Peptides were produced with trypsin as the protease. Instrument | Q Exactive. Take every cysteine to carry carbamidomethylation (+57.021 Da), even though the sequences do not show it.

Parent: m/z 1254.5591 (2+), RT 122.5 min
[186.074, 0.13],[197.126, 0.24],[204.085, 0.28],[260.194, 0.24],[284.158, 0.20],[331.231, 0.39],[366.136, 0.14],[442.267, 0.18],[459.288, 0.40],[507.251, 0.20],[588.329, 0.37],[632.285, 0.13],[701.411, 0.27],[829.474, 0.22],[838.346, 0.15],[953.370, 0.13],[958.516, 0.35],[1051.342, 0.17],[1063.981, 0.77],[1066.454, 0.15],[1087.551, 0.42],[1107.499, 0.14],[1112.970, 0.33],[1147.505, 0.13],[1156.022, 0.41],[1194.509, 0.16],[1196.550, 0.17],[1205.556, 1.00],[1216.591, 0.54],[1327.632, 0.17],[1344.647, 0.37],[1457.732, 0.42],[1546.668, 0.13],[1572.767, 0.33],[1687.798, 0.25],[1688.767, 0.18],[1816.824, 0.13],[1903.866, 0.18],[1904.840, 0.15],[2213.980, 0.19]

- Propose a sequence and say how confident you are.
  #1 VPSPGS[+79.9663]SEDDLQEEEQLEQAIK: 90%
#2 VPSPGSS[+79.9663]EDDLQEEEQLEQAIK: 5%

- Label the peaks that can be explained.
  - 260.194: y2+
- 331.231: y3+
- 459.288: y4+
- 588.329: y5+
- 701.411: y6+
- 829.474: y7+
- 958.516: y8+
- 1087.551: y9+
- 1216.591: y10+
- 1344.647: y11+
- 1457.732: y12+
- 1572.767: y13+
- 1687.798: y14+
- 1816.824: y15+
- 1903.866: y16+
- 1112.970: y19++
- 197.126: b2+
- 284.158: b3+
- 1051.342: b10+
- 442.267: y4-NH3+
- 1327.632: y11-NH3+
- 1063.981: y19-H3PO4++
- 2213.980: y20-H3PO4+
- 1107.499: y20-H3PO4++
- 1156.022: y21-H3PO4++
- 507.251: b6-H3PO4+
- 838.346: b9-H3PO4+
- 953.370: b10-H3PO4+
- 1066.454: b11-H3PO4+
- 1194.509: b12-H3PO4+
- 1205.556: precursor-H3PO4++